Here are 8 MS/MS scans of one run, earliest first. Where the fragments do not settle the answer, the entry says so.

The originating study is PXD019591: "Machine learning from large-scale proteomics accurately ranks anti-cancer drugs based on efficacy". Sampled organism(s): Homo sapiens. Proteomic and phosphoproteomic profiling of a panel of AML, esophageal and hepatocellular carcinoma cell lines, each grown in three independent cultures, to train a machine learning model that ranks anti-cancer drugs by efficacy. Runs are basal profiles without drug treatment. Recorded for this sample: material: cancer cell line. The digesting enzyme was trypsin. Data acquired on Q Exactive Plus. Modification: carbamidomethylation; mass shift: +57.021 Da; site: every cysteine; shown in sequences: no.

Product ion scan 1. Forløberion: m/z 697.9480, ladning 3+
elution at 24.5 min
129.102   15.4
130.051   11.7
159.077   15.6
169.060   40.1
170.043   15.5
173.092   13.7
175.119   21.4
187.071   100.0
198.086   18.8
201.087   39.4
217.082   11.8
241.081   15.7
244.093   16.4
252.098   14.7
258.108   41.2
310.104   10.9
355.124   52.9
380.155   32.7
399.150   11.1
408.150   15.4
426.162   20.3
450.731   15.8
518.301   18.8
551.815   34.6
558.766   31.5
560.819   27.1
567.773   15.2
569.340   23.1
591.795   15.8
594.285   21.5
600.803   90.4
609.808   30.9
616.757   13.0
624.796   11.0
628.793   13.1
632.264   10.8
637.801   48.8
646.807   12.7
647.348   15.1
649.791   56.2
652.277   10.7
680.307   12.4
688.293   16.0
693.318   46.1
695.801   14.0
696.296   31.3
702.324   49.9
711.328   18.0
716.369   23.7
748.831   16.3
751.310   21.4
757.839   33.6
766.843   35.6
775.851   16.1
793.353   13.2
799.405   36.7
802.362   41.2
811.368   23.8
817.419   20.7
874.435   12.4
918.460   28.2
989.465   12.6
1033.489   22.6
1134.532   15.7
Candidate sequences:
  EGGEAEESATDTTS(+79.97)ETNKR [high]
Mass error: -2.7 ppm
Backbone bonds with an ion: 8 of 18
Annotation:
129.102   15.4 unknown
130.051   11.7 unknown
159.077   15.6 a2
169.060   40.1 b2-H2O
170.043   15.5 unknown
173.092   13.7 unknown
175.119   21.4 y1
187.071   100.0 b2
198.086   18.8 unknown
201.087   39.4 unknown
217.082   11.8 unknown
241.081   15.7 unknown
244.093   16.4 b3
252.098   14.7 unknown
258.108   41.2 int(GEA)
310.104   10.9 unknown
355.124   52.9 b4-H2O
380.155   32.7 unknown
399.150   11.1 unknown
408.150   15.4 unknown
426.162   20.3 b5-H2O
450.731   15.8 unknown
518.301   18.8 y4
551.815   34.6 unknown
558.766   31.5 unknown
560.819   27.1 unknown
567.773   15.2 y10-H3PO4(2+)
569.340   23.1 unknown
591.795   15.8 unknown
594.285   21.5 unknown
600.803   90.4 unknown
609.808   30.9 unknown
616.757   13.0 y10(2+)
624.796   11.0 unknown
628.793   13.1 unknown
632.264   10.8 unknown
637.801   48.8 unknown
646.807   12.7 y12-H3PO4(2+)
647.348   15.1 y5
649.791   56.2 unknown
652.277   10.7 y11(2+)
680.307   12.4 unknown
688.293   16.0 unknown
693.318   46.1 unknown
695.801   14.0 y12(2+)
696.296   31.3 unknown
702.324   49.9 unknown
711.328   18.0 y13-H3PO4(2+)
716.369   23.7 y6-H3PO4
748.831   16.3 unknown
751.310   21.4 y13-H2O(2+)
757.839   33.6 unknown
766.843   35.6 unknown
775.851   16.1 y14-H3PO4(2+)
793.353   13.2 unknown
799.405   36.7 unknown
802.362   41.2 unknown
811.368   23.8 y15-H3PO4(2+)
817.419   20.7 y7-H3PO4
874.435   12.4 unknown
918.460   28.2 y8-H3PO4
989.465   12.6 unknown
1033.489   22.6 y9-H3PO4
1134.532   15.7 y10-H3PO4

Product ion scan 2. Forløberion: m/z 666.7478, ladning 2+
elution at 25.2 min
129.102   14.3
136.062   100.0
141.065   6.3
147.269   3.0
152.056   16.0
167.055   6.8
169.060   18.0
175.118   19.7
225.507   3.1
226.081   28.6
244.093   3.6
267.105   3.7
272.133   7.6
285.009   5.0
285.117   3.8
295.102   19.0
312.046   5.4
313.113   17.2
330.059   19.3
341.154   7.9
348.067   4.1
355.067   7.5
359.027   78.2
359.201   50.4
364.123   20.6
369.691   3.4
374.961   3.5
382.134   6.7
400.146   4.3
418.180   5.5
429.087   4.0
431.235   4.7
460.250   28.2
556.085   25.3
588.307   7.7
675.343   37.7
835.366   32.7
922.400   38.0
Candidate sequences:
  (+42.01)-S(+79.97)GGSSCSQTPSR [low]
  (+42.01)-SGGS(+79.97)SCSQTPSR [low]
Positional isomers that this scan does not fully resolve.
Annotation, assuming the first:
129.102   14.3 unknown
136.062   100.0 unknown
141.065   6.3 unknown
147.269   3.0 unknown
152.056   16.0 unknown
167.055   6.8 unknown
169.060   18.0 b2-H3PO4
175.118   19.7 y1
225.507   3.1 unknown
226.081   28.6 b3-H3PO4
244.093   3.6 unknown
267.105   3.7 unknown
272.133   7.6 unknown
285.009   5.0 unknown
285.117   3.8 unknown
295.102   19.0 unknown
312.046   5.4 unknown
313.113   17.2 b4-H3PO4
330.059   19.3 unknown
341.154   7.9 unknown
348.067   4.1 unknown
355.067   7.5 unknown
359.027   78.2 unknown
359.201   50.4 y3
364.123   20.6 unknown
369.691   3.4 unknown
374.961   3.5 unknown
382.134   6.7 unknown
400.146   4.3 b5-H3PO4
418.180   5.5 unknown
429.087   4.0 unknown
431.235   4.7 unknown
460.250   28.2 y4
556.085   25.3 unknown
588.307   7.7 y5
675.343   37.7 y6
835.366   32.7 y7
922.400   38.0 y8

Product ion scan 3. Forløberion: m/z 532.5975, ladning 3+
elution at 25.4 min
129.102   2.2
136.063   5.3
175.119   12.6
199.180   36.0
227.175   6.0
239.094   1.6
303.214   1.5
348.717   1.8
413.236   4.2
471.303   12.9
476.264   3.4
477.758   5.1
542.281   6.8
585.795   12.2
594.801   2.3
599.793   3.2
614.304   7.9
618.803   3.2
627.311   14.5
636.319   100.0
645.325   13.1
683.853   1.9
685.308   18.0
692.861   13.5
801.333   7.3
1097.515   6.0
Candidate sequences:
  LITSEEERS(+79.97)PAKR [very high]
Mass error: -0.6 ppm
Backbone bonds with an ion: 4 of 12
Annotation:
129.102   2.2 unknown
136.063   5.3 unknown
175.119   12.6 y1
199.180   36.0 a2
227.175   6.0 b2
239.094   1.6 unknown
303.214   1.5 y2
348.717   1.8 y6-H3PO4(2+)
413.236   4.2 y7-H3PO4(2+)
471.303   12.9 y4
476.264   3.4 unknown
477.758   5.1 y8-H3PO4(2+)
542.281   6.8 y9-H3PO4(2+)
585.795   12.2 y10-H3PO4(2+)
594.801   2.3 unknown
599.793   3.2 unknown
614.304   7.9 unknown
618.803   3.2 unknown
627.311   14.5 unknown
636.319   100.0 y11-H3PO4(2+)
645.325   13.1 unknown
683.853   1.9 unknown
685.308   18.0 y11(2+)
692.861   13.5 y12-H3PO4(2+)
801.333   7.3 unknown
1097.515   6.0 unknown

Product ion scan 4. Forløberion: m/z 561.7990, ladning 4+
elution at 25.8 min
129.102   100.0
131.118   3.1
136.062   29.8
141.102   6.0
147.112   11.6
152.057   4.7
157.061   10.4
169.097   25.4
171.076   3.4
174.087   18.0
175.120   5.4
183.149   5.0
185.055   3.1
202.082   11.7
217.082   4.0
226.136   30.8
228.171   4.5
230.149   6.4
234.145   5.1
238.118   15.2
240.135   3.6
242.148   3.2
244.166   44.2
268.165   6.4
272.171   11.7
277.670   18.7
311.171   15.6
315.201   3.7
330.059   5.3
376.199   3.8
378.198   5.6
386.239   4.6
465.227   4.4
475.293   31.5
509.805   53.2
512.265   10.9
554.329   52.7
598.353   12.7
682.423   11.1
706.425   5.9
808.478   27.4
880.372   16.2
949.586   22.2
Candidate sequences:
  NSSNKPAVTTKS(+79.97)PAVKPAAAPK [high]
Mass error: -0.3 ppm
Backbone bonds with an ion: 8 of 21
Annotation:
129.102   100.0 y1-H2O
131.118   3.1 unknown
136.062   29.8 unknown
141.102   6.0 int(PA-CO)
147.112   11.6 y1
152.057   4.7 unknown
157.061   10.4 unknown
169.097   25.4 int(PA)
171.076   3.4 unknown
174.087   18.0 a2
175.120   5.4 unknown
183.149   5.0 unknown
185.055   3.1 b2-NH3
202.082   11.7 b2
217.082   4.0 unknown
226.136   30.8 unknown
228.171   4.5 int(VK)
230.149   6.4 int(TK)
234.145   5.1 unknown
238.118   15.2 unknown
240.135   3.6 int(PAA)
242.148   3.2 unknown
244.166   44.2 y2
268.165   6.4 int(PAV)
272.171   11.7 unknown
277.670   18.7 y6(2+)
311.171   15.6 int(PAAA)
315.201   3.7 y3
330.059   5.3 unknown
376.199   3.8 unknown
378.198   5.6 unknown
386.239   4.6 y4
465.227   4.4 unknown
475.293   31.5 y10(2+)
509.805   53.2 y11-H3PO4(2+)
512.265   10.9 unknown
554.329   52.7 y6
598.353   12.7 int(PAVTTK)
682.423   11.1 y7
706.425   5.9 unknown
808.478   27.4 y17-H3PO4(2+)
880.372   16.2 unknown
949.586   22.2 y10

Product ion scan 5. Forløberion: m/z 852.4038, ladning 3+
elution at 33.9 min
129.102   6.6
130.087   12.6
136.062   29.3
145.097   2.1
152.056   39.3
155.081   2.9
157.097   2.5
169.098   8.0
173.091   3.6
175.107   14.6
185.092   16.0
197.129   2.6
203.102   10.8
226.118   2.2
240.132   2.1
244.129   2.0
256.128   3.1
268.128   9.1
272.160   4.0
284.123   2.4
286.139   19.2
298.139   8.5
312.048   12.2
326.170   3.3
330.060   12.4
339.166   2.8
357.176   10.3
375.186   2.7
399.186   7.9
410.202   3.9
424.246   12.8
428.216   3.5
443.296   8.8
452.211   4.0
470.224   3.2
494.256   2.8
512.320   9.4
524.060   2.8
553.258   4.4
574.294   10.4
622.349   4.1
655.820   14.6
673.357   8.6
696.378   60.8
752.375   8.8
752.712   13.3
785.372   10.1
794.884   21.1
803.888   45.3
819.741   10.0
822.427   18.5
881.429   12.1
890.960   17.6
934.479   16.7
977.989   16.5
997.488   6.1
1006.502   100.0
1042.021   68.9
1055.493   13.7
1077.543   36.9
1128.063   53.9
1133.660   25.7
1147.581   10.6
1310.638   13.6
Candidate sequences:
  TTTAAGSSHSRPGVPVEGS(+79.97)PGRNPGV [high]
Mass error: -1.2 ppm
Backbone bonds with an ion: 7 of 25
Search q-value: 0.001
Annotation:
129.102   6.6 unknown
130.087   12.6 unknown
136.062   29.3 unknown
145.097   2.1 int(TA-CO)
152.056   39.3 unknown
155.081   2.9 int(PG)
157.097   2.5 y2-H2O
169.098   8.0 unknown
173.091   3.6 int(TA)
175.107   14.6 y2
185.092   16.0 b2-H2O
197.129   2.6 int(VP)
203.102   10.8 b2
226.118   2.2 int(TAA-H2O)
240.132   2.1 unknown
244.129   2.0 int(TAA)
256.128   3.1 unknown
268.128   9.1 unknown
272.160   4.0 y3
284.123   2.4 unknown
286.139   19.2 b3-H2O
298.139   8.5 unknown
312.048   12.2 unknown
326.170   3.3 int(PVE)
330.060   12.4 unknown
339.166   2.8 unknown
357.176   10.3 b4-H2O
375.186   2.7 b4
399.186   7.9 unknown
410.202   3.9 unknown
424.246   12.8 unknown
428.216   3.5 b5-H2O
443.296   8.8 unknown
452.211   4.0 unknown
470.224   3.2 unknown
494.256   2.8 unknown
512.320   9.4 unknown
524.060   2.8 unknown
553.258   4.4 unknown
574.294   10.4 y12-H3PO4(2+)
622.349   4.1 unknown
655.820   14.6 b14(2+)
673.357   8.6 unknown
696.378   60.8 y7
752.375   8.8 unknown
752.712   13.3 unknown
785.372   10.1 unknown
794.884   21.1 unknown
803.888   45.3 unknown
819.741   10.0 p-H3PO4(3+)
822.427   18.5 y9-H3PO4
881.429   12.1 b19-H3PO4(2+)
890.960   17.6 y18-H3PO4(2+)
934.479   16.7 y19-H3PO4(2+)
977.989   16.5 y20-H3PO4(2+)
997.488   6.1 unknown
1006.502   100.0 y21-H3PO4(2+)
1042.021   68.9 y22-H3PO4(2+)
1055.493   13.7 y21(2+)
1077.543   36.9 y23-H3PO4(2+)
1128.063   53.9 y24-H3PO4(2+)
1133.660   25.7 unknown
1147.581   10.6 y12-H3PO4
1310.638   13.6 b14

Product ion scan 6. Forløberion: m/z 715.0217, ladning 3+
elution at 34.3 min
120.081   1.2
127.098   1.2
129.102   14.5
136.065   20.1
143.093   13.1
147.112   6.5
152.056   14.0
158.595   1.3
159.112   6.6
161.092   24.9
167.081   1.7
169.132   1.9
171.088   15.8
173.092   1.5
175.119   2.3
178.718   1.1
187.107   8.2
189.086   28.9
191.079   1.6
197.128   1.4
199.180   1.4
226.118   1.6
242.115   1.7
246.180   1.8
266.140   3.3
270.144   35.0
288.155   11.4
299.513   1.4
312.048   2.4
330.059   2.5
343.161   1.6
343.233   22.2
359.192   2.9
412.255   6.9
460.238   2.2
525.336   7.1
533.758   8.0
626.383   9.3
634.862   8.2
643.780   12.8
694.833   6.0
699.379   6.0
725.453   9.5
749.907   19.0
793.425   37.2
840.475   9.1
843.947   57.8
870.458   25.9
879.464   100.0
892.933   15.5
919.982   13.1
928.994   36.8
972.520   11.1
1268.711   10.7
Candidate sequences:
  TSVATSTEGKDKDVTLS(+79.97)PVK [very high]
Mass error: -1.1 ppm
Backbone bonds with an ion: 7 of 19
Annotation:
120.081   1.2 unknown
127.098   1.2 unknown
129.102   14.5 y1-H2O
136.065   20.1 unknown
143.093   13.1 unknown
147.112   6.5 y1
152.056   14.0 unknown
158.595   1.3 unknown
159.112   6.6 int(SV-CO)
161.092   24.9 a2
167.081   1.7 unknown
169.132   1.9 int(PV-CO)
171.088   15.8 unknown
173.092   1.5 int(AT)
175.119   2.3 unknown
178.718   1.1 unknown
187.107   8.2 int(SV)
189.086   28.9 b2
191.079   1.6 unknown
197.128   1.4 int(PV)
199.180   1.4 unknown
226.118   1.6 unknown
242.115   1.7 unknown
246.180   1.8 y2
266.140   3.3 unknown
270.144   35.0 b3-H2O
288.155   11.4 b3
299.513   1.4 unknown
312.048   2.4 unknown
330.059   2.5 unknown
343.161   1.6 unknown
343.233   22.2 y3
359.192   2.9 b4
412.255   6.9 y4-H3PO4
460.238   2.2 b5
525.336   7.1 y5-H3PO4
533.758   8.0 unknown
626.383   9.3 y6-H3PO4
634.862   8.2 y12-H3PO4(2+)
643.780   12.8 unknown
694.833   6.0 unknown
699.379   6.0 y13-H3PO4(2+)
725.453   9.5 y7-H3PO4
749.907   19.0 y14-H3PO4(2+)
793.425   37.2 y15-H3PO4(2+)
840.475   9.1 y8-H3PO4
843.947   57.8 y16-H3PO4(2+)
870.458   25.9 unknown
879.464   100.0 y17-H3PO4(2+)
892.933   15.5 y16(2+)
919.982   13.1 unknown
928.994   36.8 y18-H3PO4(2+)
972.520   11.1 y19-H3PO4(2+)
1268.711   10.7 y12-H3PO4

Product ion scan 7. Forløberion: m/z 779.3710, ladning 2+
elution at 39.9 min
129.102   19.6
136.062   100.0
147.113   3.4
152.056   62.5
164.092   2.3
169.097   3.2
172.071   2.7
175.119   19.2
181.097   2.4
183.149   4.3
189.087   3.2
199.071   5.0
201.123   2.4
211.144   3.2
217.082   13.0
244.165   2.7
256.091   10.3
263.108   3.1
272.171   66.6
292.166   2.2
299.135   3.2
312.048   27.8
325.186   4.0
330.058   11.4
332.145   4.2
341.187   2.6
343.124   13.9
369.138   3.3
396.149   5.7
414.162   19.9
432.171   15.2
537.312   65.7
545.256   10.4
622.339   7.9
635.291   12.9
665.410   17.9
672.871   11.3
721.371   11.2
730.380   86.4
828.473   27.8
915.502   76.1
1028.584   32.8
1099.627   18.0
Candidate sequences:
  DTGSALSYKPVS(+79.97)PR [very high]
Mass error: +2.5 ppm
Backbone bonds with an ion: 6 of 13
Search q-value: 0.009
Annotation:
129.102   19.6 unknown
136.062   100.0 unknown
147.113   3.4 unknown
152.056   62.5 unknown
164.092   2.3 unknown
169.097   3.2 unknown
172.071   2.7 unknown
175.119   19.2 y1
181.097   2.4 unknown
183.149   4.3 unknown
189.087   3.2 a2
199.071   5.0 b2-H2O
201.123   2.4 int(LS)
211.144   3.2 unknown
217.082   13.0 b2
244.165   2.7 unknown
256.091   10.3 b3-H2O
263.108   3.1 unknown
272.171   66.6 y2
292.166   2.2 int(YK)
299.135   3.2 unknown
312.048   27.8 unknown
325.186   4.0 unknown
330.058   11.4 unknown
332.145   4.2 unknown
341.187   2.6 unknown
343.124   13.9 b4-H2O
369.138   3.3 unknown
396.149   5.7 unknown
414.162   19.9 b5-H2O
432.171   15.2 b5
537.312   65.7 y5-H3PO4
545.256   10.4 b6
622.339   7.9 y12-H3PO4(2+)
635.291   12.9 y5
665.410   17.9 y6-H3PO4
672.871   11.3 y13-H3PO4(2+)
721.371   11.2 unknown
730.380   86.4 p-H3PO4(2+)
828.473   27.8 y7-H3PO4
915.502   76.1 y8-H3PO4
1028.584   32.8 y9-H3PO4
1099.627   18.0 y10-H3PO4

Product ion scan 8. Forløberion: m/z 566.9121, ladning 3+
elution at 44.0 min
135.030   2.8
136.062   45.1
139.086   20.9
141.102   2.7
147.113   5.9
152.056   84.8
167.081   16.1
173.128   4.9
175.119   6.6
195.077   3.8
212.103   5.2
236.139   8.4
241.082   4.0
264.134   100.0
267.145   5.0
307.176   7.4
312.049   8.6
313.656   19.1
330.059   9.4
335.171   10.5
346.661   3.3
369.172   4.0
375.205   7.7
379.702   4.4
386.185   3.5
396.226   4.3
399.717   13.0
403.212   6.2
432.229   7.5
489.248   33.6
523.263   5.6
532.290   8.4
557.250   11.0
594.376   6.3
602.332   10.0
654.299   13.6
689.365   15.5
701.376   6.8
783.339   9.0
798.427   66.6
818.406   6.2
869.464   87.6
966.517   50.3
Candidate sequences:
  GGYHGS(+79.97)LEESLGGPMK [high]
Mass error: +1.4 ppm
Backbone bonds with an ion: 7 of 15
Annotation:
135.030   2.8 unknown
136.062   45.1 unknown
139.086   20.9 unknown
141.102   2.7 unknown
147.113   5.9 y1
152.056   84.8 unknown
167.081   16.1 unknown
173.128   4.9 unknown
175.119   6.6 unknown
195.077   3.8 unknown
212.103   5.2 unknown
236.139   8.4 unknown
241.082   4.0 unknown
264.134   100.0 unknown
267.145   5.0 unknown
307.176   7.4 unknown
312.049   8.6 unknown
313.656   19.1 unknown
330.059   9.4 unknown
335.171   10.5 unknown
346.661   3.3 unknown
369.172   4.0 unknown
375.205   7.7 y3
379.702   4.4 unknown
386.185   3.5 unknown
396.226   4.3 unknown
399.717   13.0 unknown
403.212   6.2 unknown
432.229   7.5 y4
489.248   33.6 y5
523.263   5.6 unknown
532.290   8.4 unknown
557.250   11.0 unknown
594.376   6.3 unknown
602.332   10.0 y6
654.299   13.6 b7-H3PO4
689.365   15.5 y7
701.376   6.8 unknown
783.339   9.0 b8-H3PO4
798.427   66.6 unknown
818.406   6.2 y8
869.464   87.6 unknown
966.517   50.3 unknown